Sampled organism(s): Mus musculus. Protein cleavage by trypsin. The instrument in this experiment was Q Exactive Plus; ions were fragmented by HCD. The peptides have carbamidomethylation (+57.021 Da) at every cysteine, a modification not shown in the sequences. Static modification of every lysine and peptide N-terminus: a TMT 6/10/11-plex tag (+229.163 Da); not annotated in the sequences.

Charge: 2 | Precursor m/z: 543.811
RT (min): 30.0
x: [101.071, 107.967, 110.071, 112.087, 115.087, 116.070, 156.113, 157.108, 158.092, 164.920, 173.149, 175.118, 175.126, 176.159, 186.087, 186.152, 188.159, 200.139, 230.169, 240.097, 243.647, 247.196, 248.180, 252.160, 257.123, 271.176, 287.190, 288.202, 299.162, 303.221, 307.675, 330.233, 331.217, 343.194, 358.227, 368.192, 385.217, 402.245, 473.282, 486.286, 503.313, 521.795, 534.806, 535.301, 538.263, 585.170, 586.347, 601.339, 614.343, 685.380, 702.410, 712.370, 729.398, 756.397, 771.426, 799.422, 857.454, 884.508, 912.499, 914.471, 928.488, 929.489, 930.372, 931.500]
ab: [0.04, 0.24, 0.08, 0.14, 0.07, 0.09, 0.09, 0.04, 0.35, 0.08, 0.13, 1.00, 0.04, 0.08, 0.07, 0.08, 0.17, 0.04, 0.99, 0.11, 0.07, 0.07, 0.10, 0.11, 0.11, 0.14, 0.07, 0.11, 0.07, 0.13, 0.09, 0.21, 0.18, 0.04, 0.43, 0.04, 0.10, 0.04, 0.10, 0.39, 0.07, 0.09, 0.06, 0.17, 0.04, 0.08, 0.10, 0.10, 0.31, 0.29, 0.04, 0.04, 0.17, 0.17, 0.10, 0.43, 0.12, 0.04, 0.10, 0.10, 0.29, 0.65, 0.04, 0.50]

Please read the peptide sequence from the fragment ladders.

Precursor record: m/z 543.811 | charge 2+ | neutral mass 1085.607 Da.

y ladder from the C-terminus, baseline water + proton = 19.018:
y1 175.118: +156.100 = R
y2 288.202: +113.084 = L/I
y3 402.245: +114.043 = N
y4 473.282: +71.037 = A
y5 601.339: +128.057 = Q
y6 729.398: +128.059 = Q
Gap between the last y ion and the whole peptide (MH+): 357.22 = Q with the terminal +229.16

b series from the N-terminal end, starting value H+ (1.007):
b1 358.227: +357.220 = Q with the terminal +229.16
b2 486.286: +128.059 = Q
b3 614.343: +128.057 = Q
b4 685.380: +71.037 = A
b5 799.422: +114.042 = N
b6 912.499: +113.077 = L/I
Remainder from the last b ion to MH+ minus water: 156.11 = R

Matched peptide: QQQANLR. Calculated mass: 1085.614 Da. Telling L from I takes more than these masses.

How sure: very high
Assignments: 101.07 immonium Q | 112.09 immonium R-NH3 | 157.11 y1-H2O | 158.09 y1-NH3 | 175.12 y1 | 186.09 internal AN | 230.17 whole tag | 257.12 internal QQ | 271.18 y2-NH3 | 288.20 y2 | 330.23 a1 | 358.23 b1 | 385.22 y3-NH3 | 402.25 y3 | 473.28 y4 | 486.29 b2 | 534.81 p-H2O^2 | 535.30 p-NH3^2 | 586.35 a3 | 601.34 y5 | 614.34 b3 | 685.38 b4 | 712.37 y6-NH3 | 729.40 y6 | 771.43 a5 | 799.42 b5 | 884.51 a6 | 912.50 b6